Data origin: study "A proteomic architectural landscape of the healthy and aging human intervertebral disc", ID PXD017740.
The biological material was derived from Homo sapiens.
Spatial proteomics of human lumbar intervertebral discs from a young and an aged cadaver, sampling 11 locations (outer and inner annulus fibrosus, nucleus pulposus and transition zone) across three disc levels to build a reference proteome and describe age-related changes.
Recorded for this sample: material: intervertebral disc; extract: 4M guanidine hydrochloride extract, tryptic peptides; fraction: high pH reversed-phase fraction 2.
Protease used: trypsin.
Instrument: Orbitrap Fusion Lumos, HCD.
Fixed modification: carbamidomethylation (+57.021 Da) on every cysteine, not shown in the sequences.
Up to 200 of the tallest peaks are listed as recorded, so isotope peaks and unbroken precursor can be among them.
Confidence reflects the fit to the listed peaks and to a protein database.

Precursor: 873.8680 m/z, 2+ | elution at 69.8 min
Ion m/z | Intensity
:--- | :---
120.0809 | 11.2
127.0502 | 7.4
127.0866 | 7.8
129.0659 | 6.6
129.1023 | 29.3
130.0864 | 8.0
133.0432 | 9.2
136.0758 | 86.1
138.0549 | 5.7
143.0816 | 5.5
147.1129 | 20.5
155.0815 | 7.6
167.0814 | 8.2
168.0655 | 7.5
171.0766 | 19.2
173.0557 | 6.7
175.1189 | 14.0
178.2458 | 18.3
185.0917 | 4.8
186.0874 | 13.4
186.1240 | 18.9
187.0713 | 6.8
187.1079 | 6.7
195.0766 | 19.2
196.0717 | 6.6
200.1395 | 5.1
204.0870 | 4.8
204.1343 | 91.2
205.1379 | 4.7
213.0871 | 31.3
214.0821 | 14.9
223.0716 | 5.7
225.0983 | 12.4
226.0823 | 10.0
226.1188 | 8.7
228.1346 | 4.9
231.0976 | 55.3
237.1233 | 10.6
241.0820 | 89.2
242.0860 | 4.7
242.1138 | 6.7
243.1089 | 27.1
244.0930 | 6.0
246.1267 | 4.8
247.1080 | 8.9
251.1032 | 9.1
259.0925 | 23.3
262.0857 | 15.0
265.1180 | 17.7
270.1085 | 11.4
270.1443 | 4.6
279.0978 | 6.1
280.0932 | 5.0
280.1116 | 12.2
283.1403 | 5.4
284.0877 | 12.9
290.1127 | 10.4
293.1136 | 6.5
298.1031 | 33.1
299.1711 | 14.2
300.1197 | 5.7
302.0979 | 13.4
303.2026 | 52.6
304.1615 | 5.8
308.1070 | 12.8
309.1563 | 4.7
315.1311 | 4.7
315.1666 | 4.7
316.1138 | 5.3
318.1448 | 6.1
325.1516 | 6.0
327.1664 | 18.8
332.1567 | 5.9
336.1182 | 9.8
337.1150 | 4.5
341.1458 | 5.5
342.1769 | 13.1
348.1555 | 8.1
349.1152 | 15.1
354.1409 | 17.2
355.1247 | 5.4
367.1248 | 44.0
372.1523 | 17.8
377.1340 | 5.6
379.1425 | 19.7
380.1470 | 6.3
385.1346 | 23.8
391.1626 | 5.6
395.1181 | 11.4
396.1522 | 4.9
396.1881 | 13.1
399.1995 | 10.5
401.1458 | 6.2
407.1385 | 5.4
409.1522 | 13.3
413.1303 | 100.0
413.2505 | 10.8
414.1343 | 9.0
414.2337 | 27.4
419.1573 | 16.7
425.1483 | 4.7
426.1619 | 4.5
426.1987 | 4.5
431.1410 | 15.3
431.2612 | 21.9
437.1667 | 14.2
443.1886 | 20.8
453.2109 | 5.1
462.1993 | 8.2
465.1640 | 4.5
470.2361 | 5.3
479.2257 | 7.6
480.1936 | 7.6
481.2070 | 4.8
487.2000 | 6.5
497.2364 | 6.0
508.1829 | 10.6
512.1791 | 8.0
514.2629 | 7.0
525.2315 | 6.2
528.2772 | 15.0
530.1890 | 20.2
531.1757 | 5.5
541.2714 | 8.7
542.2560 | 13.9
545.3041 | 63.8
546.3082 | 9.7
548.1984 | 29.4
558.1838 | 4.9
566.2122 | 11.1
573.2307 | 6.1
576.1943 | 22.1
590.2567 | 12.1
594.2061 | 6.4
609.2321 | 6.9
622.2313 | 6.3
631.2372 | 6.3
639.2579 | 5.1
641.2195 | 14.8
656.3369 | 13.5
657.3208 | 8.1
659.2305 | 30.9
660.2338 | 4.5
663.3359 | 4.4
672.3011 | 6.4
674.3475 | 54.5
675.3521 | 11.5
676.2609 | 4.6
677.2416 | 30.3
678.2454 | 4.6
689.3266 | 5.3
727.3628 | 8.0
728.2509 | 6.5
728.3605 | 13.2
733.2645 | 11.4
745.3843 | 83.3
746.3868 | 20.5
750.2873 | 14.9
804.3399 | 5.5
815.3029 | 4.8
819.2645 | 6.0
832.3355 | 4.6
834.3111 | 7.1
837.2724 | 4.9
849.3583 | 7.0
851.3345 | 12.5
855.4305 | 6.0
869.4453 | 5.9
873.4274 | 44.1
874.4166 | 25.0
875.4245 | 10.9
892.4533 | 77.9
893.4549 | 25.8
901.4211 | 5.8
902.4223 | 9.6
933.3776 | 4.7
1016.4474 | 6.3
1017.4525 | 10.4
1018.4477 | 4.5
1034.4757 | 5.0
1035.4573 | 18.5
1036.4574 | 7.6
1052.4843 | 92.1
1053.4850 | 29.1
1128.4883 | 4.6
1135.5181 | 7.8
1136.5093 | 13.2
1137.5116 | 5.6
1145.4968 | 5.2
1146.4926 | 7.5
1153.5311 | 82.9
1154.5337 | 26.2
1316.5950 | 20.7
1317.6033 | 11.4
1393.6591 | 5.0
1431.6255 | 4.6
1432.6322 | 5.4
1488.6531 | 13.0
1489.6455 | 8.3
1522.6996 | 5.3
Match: EEGDYTCFAENQVGK [high, 99%]
Modified residues: only the fixed ones
Chemical formula: C73H107N19O29S
Precursor error: +0.7 ppm
Matched intensity: 65%
Cleavages seen: 13 of 14
Protein: Matrix-remodeling-associated protein 5 (MXRA5, Q9NR99)
Residues: 2318-2332
Protein's organism: Homo sapiens
Ions assigned: 147.1129 = y1, 204.1343 = y2, 303.2026 = y3, 431.2612 = y4, 545.3041 = y5, 674.3475 = y6, 745.3843 = y7, 892.4533 = y8, 1052.4843 = y9, 1153.5311 = y10, 1316.5950 = y11, 1431.6255 = y12, 1488.6531 = y13, 259.0925 = b2, 316.1138 = b3, 431.1410 = b4, 594.2061 = b5, 129.1023 = y1-H2O, 130.0864 = y1-NH3, 186.1240 = y2-H2O, 187.1079 = y2-NH3, 413.2505 = y4-H2O, 414.2337 = y4-NH3, 528.2772 = y5-NH3, 656.3369 = y6-H2O, 657.3208 = y6-NH3, 728.3605 = y7-NH3, 1034.4757 = y9-H2O, 1035.4573 = y9-NH3, 1135.5181 = y10-H2O, 1136.5093 = y10-NH3, 241.0820 = b2-H2O, 298.1031 = b3-H2O, 413.1303 = b4-H2O, 576.1943 = b5-H2O, 677.2416 = b6-H2O, 837.2724 = b7-H2O, 231.0976 = a2, 566.2122 = a5, 173.0557 = internal-GD, 187.0713 = internal-EG, 200.1395 = internal-QV-CO, 226.0823 = internal-EN-H2O, 228.1346 = internal-QV, 237.1233 = internal-YT-CO, 243.1089 = internal-NQ, 244.0930 = internal-EN, 247.1080 = internal-YT-H2O, 251.1032 = internal-DY-CO, 262.0857 = internal-TC, 265.1180 = internal-YT, 279.0978 = internal-DY, 280.1116 = internal-CF-CO, 284.0877 = internal-EGD-H2O, 302.0979 = internal-EGD, 308.1070 = internal-CF, 315.1311 = internal-AEN, 336.1182 = internal-GDY, 342.1769 = internal-NQV, 348.1555 = internal-FAE, 354.1409 = internal-ENQ-H2O, 372.1523 = internal-ENQ, 379.1425 = internal-CFA, 380.1470 = internal-DYT, 399.1995 = internal-NQVG, 407.1385 = internal-YTC-H2O, 409.1522 = internal-TCF, 425.1483 = internal-YTC, 437.1667 = internal-GDYT, 443.1886 = internal-AENQ, 462.1993 = internal-FAEN, 465.1640 = internal-EGDY, 480.1936 = internal-TCFA, 508.1829 = internal-CFAE, 120.0809 = imm F, 133.0432 = imm C(cam), 136.0758 = imm Y, 205.1379 = y2 isotope, 242.0860 = b2-H2O isotope, 414.1343 = b4-H2O isotope, 546.3082 = y5 isotope, 675.3521 = y6 isotope, 678.2454 = b6-H2O isotope, 746.3868 = y7 isotope, 893.4549 = y8 isotope, 1036.4574 = y9-NH3 isotope, 1053.4850 = y9 isotope, 1137.5116 = y10-NH3 isotope, 1154.5337 = y10 isotope, 1317.6033 = y11 isotope, 1432.6322 = y12 isotope, 1489.6455 = y13 isotope